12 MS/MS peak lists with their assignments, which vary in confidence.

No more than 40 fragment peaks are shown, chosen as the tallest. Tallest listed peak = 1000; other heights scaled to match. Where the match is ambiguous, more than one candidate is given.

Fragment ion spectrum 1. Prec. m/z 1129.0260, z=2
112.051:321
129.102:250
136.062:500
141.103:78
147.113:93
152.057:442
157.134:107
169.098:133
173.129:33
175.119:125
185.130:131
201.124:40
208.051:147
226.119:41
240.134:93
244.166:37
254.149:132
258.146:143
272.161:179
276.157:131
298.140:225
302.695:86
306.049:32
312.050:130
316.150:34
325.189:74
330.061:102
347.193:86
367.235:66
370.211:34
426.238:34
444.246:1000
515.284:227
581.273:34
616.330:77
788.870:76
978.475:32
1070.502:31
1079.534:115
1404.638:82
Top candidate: ALSLAST[+79.9663]KGGSSDAENATAPAEK isolated at M+1
Reliability: very weak
Other possibilities: ALSLAS[+79.9663]TKGGSSDAENATAPAEK isolated at M+1 [very weak]; ALSLASTKGGSS[+79.9663]DAENATAPAEK isolated at M+1 [very weak]; ALSLASTKGGS[+79.9663]SDAENATAPAEK isolated at M+1 [very weak]
What each peak is (first sequence): 129.102 [y1-18] | 141.103 [int(AP-28)] | 147.113 [y1] | 157.134 [a2] | 169.098 [int(AP)] | 173.129 [int(LS-28)] | 185.130 [b2] | 201.124 [int(LS)] | 240.134 [int(APA)] | 244.166 [a3] | 254.149 [b3-18] | 258.146 [y2-18] | 272.161 [b3] | 276.157 [y2] | 298.140 [int(PAE)] | 347.193 [y3] | 367.235 [b4-18] | 426.238 [y4-18] | 444.246 [y4] | 515.284 [y5] | 616.330 [y6] | 1079.534 [precursor-98^2] | 1404.638 [y15]

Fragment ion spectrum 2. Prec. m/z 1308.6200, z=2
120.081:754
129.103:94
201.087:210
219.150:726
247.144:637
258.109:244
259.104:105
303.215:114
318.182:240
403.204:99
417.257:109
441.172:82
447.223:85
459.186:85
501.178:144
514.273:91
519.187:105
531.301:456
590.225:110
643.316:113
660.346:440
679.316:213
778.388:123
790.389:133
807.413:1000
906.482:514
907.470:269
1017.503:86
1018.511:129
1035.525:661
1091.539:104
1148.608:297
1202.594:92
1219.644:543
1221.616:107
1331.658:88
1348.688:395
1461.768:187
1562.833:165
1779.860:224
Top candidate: FVAEGSNMGC[+57.0215]TLEAIEVFENNRK isolated at M+1
Reliability: very strong
Other possibilities: none in contention
Stretches of unproven order: F1-V2, G5-M8, G9-C10, R22-K23
What each peak is: 120.081 [imm. F] | 129.103 [y1-18] | 201.087 [int(AE)] | 219.150 [a2] | 247.144 [b2] | 258.109 [int(AEG)] | 259.104 [int(GSN)] | 303.215 [y2] | 318.182 [b3] | 417.257 [y3] | 447.223 [b4] | 514.273 [y4-17] | 531.301 [y4] | 643.316 [y5-17] | 660.346 [y5] | 790.389 [y6-17] | 807.413 [y6] | 906.482 [y7] | 1035.525 [y8] | 1148.608 [y9] | 1219.644 [y10] | 1331.658 [y11-17] | 1348.688 [y11] | 1461.768 [y12] | 1562.833 [y13] | 1779.860 [y15]

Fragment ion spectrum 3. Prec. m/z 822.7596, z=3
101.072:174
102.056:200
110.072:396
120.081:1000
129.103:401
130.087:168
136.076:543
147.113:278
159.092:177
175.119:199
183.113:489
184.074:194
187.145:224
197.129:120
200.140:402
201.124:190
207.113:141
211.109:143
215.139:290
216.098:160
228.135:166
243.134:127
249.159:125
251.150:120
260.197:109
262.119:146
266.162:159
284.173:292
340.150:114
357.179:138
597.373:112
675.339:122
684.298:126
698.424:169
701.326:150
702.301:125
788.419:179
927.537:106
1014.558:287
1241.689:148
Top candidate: QVEFNTIASSFGGLSTQTSLLHK isolated at M+1
Reliability: strong
Other possibilities: none in contention
Stretches of unproven order: Q1-V2, F4-F11, G12-L14, T16-Q17, S19-L21
What each peak is: 101.072 [a1] | 102.056 [imm. E] | 110.072 [imm. H] | 120.081 [imm. F] | 129.103 [y1-18] | 130.087 [y1-17] | 147.113 [y1] | 183.113 [int(LS-18)] | 187.145 [int(TI-28)] | 197.129 [int(TI-18)] | 200.140 [a2] | 201.124 [int(LS)] | 211.109 [b2-17] | 215.139 [int(TI)] | 216.098 [int(NT)] | 228.135 [b2] | 251.150 [int(LH)] | 262.119 [int(FN)] | 266.162 [y2-18] | 284.173 [y2] | 340.150 [b3-17] | 357.179 [b3] | 597.373 [y5] | 698.424 [y6] | 701.326 [b6-18] | 927.537 [y8] | 1014.558 [y9] | 1241.689 [y12]

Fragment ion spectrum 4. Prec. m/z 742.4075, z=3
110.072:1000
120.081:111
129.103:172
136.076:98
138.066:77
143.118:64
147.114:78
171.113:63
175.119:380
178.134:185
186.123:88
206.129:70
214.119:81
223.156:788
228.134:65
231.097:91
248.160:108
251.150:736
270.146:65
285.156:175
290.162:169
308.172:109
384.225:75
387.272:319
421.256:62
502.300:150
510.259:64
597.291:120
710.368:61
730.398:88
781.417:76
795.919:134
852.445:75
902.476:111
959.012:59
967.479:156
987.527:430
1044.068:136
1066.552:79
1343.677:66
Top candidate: HLGINVMVTTGGTGLRDDIVR isolated at M+1
Reliability: very strong
Other possibilities: none in contention
Stretches of unproven order: N5-V6, V8-D17, I19-V20
What each peak is: 110.072 [imm. H] | 143.118 [int(LG-28)] | 171.113 [int(LG)] | 175.119 [y1] | 186.123 [int(NV-28)] | 214.119 [int(NV)] | 223.156 [a2] | 228.134 [int(IN)] | 251.150 [b2] | 285.156 [int(GIN)] | 290.162 [b3-18] | 308.172 [b3] | 384.225 [int(GINV)] | 387.272 [y3] | 421.256 [b4] | 502.300 [y4] | 730.398 [y14^2] | 795.919 [y15^2] | 902.476 [y17^2] | 959.012 [y18^2] | 987.527 [y19^2] | 1044.068 [y20^2]

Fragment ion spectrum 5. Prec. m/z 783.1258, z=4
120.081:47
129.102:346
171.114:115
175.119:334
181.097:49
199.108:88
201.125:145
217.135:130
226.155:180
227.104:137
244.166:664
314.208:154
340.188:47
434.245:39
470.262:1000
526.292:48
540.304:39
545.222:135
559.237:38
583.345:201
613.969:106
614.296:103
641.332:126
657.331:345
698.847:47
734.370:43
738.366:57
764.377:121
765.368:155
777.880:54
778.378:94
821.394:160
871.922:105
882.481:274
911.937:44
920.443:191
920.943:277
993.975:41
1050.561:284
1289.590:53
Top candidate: DDKDAKPSSTPFPTSSADGSSPAPKPAQGER isolated at M+1
Reliability: strong
Other possibilities: none in contention
Stretches of unproven order: D1-A5, K6-P11, G19-S21, P22-A23, P24-K25, P26-Q28, G29-E30
What each peak is: 120.081 [imm. F] | 175.119 [y1] | 181.097 [y3^2] | 545.222 [b5] | 559.237 [int(PTSSAD)] | 613.969 [y19^3] | 641.332 [y13^2] | 657.331 [y6] | 698.847 [y14^2] | 734.370 [y15^2] | 777.880 [y16^2] | 778.378 [precursor-18^4] | 821.394 [y17^2] | 871.922 [y18^2] | 882.481 [y8] | 911.937 [y19-17^2] | 920.443 [y19^2] | 920.943 [y19^2 M+1] | 993.975 [y20^2] | 1050.561 [y10] | 1289.590 [b12]

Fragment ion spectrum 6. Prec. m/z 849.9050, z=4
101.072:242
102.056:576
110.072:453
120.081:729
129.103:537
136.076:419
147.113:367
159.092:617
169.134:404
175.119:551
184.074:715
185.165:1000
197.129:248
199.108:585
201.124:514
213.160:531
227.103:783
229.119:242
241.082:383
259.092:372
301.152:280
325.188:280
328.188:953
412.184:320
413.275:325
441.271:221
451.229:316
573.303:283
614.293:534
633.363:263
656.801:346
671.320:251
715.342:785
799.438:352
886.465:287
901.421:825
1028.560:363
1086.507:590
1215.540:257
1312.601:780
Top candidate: LVDIMTQARPWEALEEEAPEGQWTYFER isolated at M+2
Reliability: strong
Other possibilities: none in contention
Stretches of unproven order: L1-V2, M5-R9, P10-A18, G21-Q22, F26-E27
What each peak is: 101.072 [imm. Q] | 102.056 [imm. E] | 120.081 [imm. F] | 136.076 [imm. Y] | 159.092 [imm. W] | 175.119 [y1] | 185.165 [a2] | 199.108 [int(PE-28)] | 201.124 [int(DI-28)] | 213.160 [b2] | 227.103 [int(PE)] | 229.119 [int(DI)] | 241.082 [int(EE-18)] | 259.092 [int(EE)] | 301.152 [int(TQA)] | 328.188 [b3] | 412.184 [int(TYF)] | 413.275 [a4] | 441.271 [b4] | 451.229 [y3] | 614.293 [y4] | 656.801 [y10^2] | 715.342 [y5] | 901.421 [y6] | 1028.560 [b9] | 1086.507 [y8] | 1215.540 [y9] | 1312.601 [y10]

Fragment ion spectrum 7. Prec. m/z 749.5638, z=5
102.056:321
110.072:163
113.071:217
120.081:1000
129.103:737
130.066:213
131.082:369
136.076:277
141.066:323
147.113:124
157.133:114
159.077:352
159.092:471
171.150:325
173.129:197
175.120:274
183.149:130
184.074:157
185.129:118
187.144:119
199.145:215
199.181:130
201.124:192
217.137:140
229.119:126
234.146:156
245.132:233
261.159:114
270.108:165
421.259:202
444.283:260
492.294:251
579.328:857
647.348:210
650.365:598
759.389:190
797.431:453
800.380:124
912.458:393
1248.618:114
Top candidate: GTESTLMIIKPTAEEAEKHYNGNEWDFASAFVR isolated at M+2
Reliability: weak
Other possibilities: GTESTLMIIKPTAEEAEKHYN[+0.9840]GNEWDFASAFVR isolated at M+1 [very weak]; GTESTLMIIKPTAEEAEKHYNGN[+0.9840]EWDFASAFVR isolated at M+1 [very weak]
What each peak is (first sequence): 102.056 [imm. E] | 110.072 [imm. H] | 120.081 [imm. F] | 131.082 [a2] | 136.076 [imm. Y] | 141.066 [b2-18] | 159.077 [b2] | 159.092 [imm. W] | 175.120 [y1] | 217.137 [int(LM-28)] | 245.132 [int(LM)] | 270.108 [b3-18] | 421.259 [y3] | 492.294 [y4] | 579.328 [y5] | 650.365 [y6] | 797.431 [y7] | 912.458 [y8]

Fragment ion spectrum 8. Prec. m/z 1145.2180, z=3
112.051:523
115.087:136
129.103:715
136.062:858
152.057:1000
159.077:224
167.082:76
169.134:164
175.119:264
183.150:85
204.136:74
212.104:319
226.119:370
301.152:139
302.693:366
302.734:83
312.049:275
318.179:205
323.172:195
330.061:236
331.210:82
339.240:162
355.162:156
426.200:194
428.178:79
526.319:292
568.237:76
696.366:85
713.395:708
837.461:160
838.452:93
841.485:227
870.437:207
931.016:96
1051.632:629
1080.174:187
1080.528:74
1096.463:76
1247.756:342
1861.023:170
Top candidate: ASATDSANES[+79.9663]ESAAAKPQEASTPVPIKPQAVNGK isolated at M+2
Reliability: very weak
Other possibilities: ASATDSANESES[+79.9663]AAAKPQEASTPVPIKPQAVNGK isolated at M+2 [very weak]; ASATDS[+79.9663]ANESESAAAKPQEASTPVPIKPQAVNGK isolated at M+2 [very weak]; ASAT[+79.9663]DSANESESAAAKPQEASTPVPIKPQAVNGK isolated at M+2 [very weak]
What each peak is (first sequence): 129.103 [y1-18] | 159.077 [b2] | 204.136 [y2] | 212.104 [b3-18] | 301.152 [y3-17] | 318.179 [y3] | 339.240 [int(PIK)] | 355.162 [int(PQE)] | 426.200 [int(PQEA)] | 428.178 [b5-18] | 526.319 [y10^2] | 696.366 [y7-17] | 713.395 [y7] | 841.485 [y8] | 931.016 [y18^2] | 1051.632 [y10] | 1247.756 [y12] | 1861.023 [y18]

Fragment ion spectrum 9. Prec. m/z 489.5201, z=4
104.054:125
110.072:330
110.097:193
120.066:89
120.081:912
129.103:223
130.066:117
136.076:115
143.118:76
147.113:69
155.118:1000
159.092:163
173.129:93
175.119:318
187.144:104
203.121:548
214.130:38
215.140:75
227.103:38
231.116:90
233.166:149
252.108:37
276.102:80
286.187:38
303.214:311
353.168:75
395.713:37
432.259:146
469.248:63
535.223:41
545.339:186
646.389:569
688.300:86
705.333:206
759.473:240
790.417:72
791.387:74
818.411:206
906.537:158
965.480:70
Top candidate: VMPGEHNLGIFITLEKR isolated at M+1
Reliability: strong
Other possibilities: none in contention
Stretches of unproven order: V1-M2, P3-I10
What each peak is: 104.054 [imm. M] | 110.072 [imm. H] | 120.081 [imm. F] | 175.119 [y1] | 187.144 [int(IT-28)] | 203.121 [a2] | 215.140 [int(IT)] | 231.116 [b2] | 252.108 [int(HN)] | 286.187 [y2-17] | 303.214 [y2] | 432.259 [y3] | 535.223 [int(PGEHN)] | 545.339 [y4] | 646.389 [y5] | 759.473 [y6] | 906.537 [y7]

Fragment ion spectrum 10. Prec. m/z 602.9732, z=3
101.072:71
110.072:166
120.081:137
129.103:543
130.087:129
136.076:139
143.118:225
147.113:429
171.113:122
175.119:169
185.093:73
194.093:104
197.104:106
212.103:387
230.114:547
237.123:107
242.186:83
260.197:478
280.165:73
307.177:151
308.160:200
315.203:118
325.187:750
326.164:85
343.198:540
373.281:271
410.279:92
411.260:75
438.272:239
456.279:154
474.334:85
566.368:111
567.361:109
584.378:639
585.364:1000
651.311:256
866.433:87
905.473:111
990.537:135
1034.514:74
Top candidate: SVHGSVYPLSKPEYSR isolated at M+1
Reliability: very weak
Other possibilities: none in contention
What each peak is: 110.072 [imm. H] | 136.076 [imm. Y] | 175.119 [y1] | 326.164 [y5^2] | 651.311 [y5] | 866.433 [y7]

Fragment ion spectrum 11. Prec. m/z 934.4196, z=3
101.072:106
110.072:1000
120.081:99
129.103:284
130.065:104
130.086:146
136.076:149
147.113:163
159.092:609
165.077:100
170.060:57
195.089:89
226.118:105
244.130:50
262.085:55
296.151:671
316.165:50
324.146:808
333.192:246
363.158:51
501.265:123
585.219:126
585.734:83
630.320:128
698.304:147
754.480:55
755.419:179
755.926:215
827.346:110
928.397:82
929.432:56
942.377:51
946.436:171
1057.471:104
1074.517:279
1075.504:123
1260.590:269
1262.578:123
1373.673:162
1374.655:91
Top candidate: HWTC[+57.0215]LEDNNQQLWQC[+57.0215]RPAEWK isolated at M+2
Reliability: moderate
Other possibilities: HWTC[+57.0215]LEDNNQQ[+0.9840]LWQC[+57.0215]RPAEWK isolated at M+1 [very weak]; HWTC[+57.0215]LEDNNQ[+0.9840]QLWQC[+57.0215]RPAEWK isolated at M+1 [very weak]
What each peak is (first sequence): 101.072 [imm. Q] | 110.072 [imm. H] | 129.103 [y1-18] | 130.086 [y1-17] | 147.113 [y1] | 159.092 [imm. W] | 262.085 [int(TC[+57.0215])] | 296.151 [a2] | 316.165 [y2-17] | 324.146 [b2] | 333.192 [y2] | 585.219 [b4] | 585.734 [b9^2] | 630.320 [y5] | 698.304 [b5] | 827.346 [b6] | 929.432 [y14^2] | 942.377 [b7] | 1057.471 [y8-17] | 1074.517 [y8] | 1260.590 [y9] | 1373.673 [y10]

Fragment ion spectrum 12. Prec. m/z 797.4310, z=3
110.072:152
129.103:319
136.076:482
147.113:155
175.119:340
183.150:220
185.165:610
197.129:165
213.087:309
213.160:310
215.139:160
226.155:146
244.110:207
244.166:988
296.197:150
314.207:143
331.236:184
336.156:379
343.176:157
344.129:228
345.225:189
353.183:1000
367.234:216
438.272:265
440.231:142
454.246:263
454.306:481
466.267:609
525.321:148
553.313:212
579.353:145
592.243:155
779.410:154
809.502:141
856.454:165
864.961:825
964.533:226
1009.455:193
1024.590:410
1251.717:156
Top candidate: VITAYIPGEGHNISQHSVVLVR isolated at M+1
Reliability: strong
Other possibilities: none in contention
Stretches of unproven order: V1-I2, A4-I6, P7-H11, N12-I13, S14-Q15, H16-V21
What each peak is: 110.072 [imm. H] | 136.076 [imm. Y] | 175.119 [y1] | 185.165 [a2] | 213.160 [b2] | 296.197 [b3-18] | 314.207 [b3] | 336.156 [int(TAY)] | 367.234 [b4-18] | 779.410 [y14-17^2] | 809.502 [y7] | 856.454 [y16-17^2] | 864.961 [y16^2] | 1024.590 [y9] | 1251.717 [y11]

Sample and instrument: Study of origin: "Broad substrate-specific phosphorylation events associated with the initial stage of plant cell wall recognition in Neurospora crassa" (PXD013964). Source species: Neurospora crassa. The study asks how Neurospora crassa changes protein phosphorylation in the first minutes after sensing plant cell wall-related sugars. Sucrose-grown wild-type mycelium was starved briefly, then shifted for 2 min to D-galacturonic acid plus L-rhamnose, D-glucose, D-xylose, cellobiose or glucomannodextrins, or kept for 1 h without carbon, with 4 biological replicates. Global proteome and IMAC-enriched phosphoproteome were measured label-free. enzyme=trypsin. Measured on Q Exactive.